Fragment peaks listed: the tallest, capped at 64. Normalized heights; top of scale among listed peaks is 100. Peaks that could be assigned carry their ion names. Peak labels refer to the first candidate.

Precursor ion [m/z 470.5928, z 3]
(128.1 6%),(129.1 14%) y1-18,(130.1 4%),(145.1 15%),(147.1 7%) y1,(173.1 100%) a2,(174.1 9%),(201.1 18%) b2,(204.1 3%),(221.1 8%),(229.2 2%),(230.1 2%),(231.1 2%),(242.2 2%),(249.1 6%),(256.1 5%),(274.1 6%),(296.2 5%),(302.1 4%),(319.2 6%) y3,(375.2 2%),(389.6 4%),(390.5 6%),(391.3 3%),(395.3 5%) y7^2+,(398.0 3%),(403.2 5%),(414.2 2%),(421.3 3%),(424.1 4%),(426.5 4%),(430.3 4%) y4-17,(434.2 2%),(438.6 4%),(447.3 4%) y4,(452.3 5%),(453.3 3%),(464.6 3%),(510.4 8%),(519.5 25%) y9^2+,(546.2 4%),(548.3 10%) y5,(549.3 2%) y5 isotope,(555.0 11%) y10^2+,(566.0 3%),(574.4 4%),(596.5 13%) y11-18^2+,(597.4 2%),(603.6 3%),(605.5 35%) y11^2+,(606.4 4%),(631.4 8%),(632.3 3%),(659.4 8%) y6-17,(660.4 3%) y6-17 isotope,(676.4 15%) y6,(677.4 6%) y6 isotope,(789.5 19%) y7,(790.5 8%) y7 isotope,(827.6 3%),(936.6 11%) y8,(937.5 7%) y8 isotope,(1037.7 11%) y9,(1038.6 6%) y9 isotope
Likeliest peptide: TVTATFIQTKGDK (prob. 99%)
Chemical formula: C62H104N16O21
Precursor mass error: +0.3 ppm
Matched intensity: 66%
Taxon: Ruminiclostridium cellulolyticum

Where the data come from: The sample: organism: Ruminiclostridium cellulolyticum + Desulfovibrio vulgaris + Methanospirillum hungatei + Methanosaeta concilii; strain: H10 + Hildenborough + JF-1 + GP6; material: cells (quad-culture cell pellet); medium: modified VM medium with 10 g/L cellulose. The proteins had been digested by trypsin. Instrument used: LTQ Orbitrap Elite. Fragmentation used: HCD. Expect fragment mass errors of up to 0.5 m/z.